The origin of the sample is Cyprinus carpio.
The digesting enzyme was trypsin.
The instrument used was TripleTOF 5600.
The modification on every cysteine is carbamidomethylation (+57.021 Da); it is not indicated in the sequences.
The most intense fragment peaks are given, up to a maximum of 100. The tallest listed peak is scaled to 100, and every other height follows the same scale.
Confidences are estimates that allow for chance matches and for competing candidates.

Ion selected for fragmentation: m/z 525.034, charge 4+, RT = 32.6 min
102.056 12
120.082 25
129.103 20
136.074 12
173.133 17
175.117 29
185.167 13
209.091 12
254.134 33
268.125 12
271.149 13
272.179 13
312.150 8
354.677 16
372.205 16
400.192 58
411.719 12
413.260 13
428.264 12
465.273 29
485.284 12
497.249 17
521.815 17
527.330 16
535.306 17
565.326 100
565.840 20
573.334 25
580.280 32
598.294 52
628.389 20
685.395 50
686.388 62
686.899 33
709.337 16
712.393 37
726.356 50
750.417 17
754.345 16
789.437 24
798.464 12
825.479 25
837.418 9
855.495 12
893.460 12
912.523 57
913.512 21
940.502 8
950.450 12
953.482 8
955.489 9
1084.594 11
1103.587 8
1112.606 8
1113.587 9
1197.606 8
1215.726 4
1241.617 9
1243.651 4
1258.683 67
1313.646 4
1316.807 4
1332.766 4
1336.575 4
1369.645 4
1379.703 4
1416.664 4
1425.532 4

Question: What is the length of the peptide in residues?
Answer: The peptide has 18 residues.

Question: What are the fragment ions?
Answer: 175.117 -> y1, 465.273 -> y8^2, 521.815 -> y9^2, 565.326 -> y10^2, 1258.683 -> y11, 686.388 -> y12^2, 750.417 -> y13^2, 271.149 -> b2, 400.192 -> b3, 497.249 -> b4, 598.294 -> b5, 726.356 -> b6, 712.393 -> y6-NH3, 825.479 -> y7-NH3, 1112.606 -> y10-NH3, 580.280 -> b5-H2O, 709.337 -> b6-NH3, 354.677 -> b6-H2O^2, 950.450 -> b8-H2O, 953.482 -> b17-NH3^2, 372.205 -> a3, 102.056 -> imm E

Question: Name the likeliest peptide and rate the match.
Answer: NREPTQLESLSIRGNNIR
How sure: 99%

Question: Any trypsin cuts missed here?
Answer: Uncut after R2 and R13; total 2.

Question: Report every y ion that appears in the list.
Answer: y1, y8, y9, y10, y11, y12 and y13.

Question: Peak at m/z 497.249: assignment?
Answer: m/z: 497.249 | Ion: b4 | Description: the first 4 residues (NREP), charge 1+

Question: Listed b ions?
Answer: b2, b3, b4, b5 and b6.